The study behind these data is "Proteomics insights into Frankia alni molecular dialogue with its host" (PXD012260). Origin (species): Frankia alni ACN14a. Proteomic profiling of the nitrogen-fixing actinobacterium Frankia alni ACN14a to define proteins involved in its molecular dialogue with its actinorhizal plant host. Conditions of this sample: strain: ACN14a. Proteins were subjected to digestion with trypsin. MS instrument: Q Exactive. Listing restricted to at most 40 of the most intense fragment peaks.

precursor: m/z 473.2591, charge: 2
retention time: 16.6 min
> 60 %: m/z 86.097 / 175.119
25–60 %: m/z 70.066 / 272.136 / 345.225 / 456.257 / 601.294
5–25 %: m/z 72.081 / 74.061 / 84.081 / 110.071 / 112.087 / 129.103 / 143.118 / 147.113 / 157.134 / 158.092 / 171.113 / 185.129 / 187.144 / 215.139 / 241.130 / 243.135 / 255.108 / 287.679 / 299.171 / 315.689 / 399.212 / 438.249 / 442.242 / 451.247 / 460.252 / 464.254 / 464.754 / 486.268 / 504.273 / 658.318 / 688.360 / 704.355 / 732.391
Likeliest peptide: RTIDDLGR (confidence 0.60) or GRLDSELR (confidence 0.15) or something unlisted (confidence 0.25)
Fragment matches for the first candidate: 175.119 y1, 86.097 imm L/I, 345.225 y3, 601.294 b5, 486.268 b4, 158.092 y1-NH3, 112.087 imm R-NH3, 460.252 y4, 215.139 internal TI, 241.130 b2-NH3, 688.360 y6, 187.144 internal TI-CO, 464.754 prec-H2O++ M+1, 464.254 prec-H2O++, 171.113 internal LG, 74.061 imm T, 442.242 y4-H2O, 143.118 internal LG-CO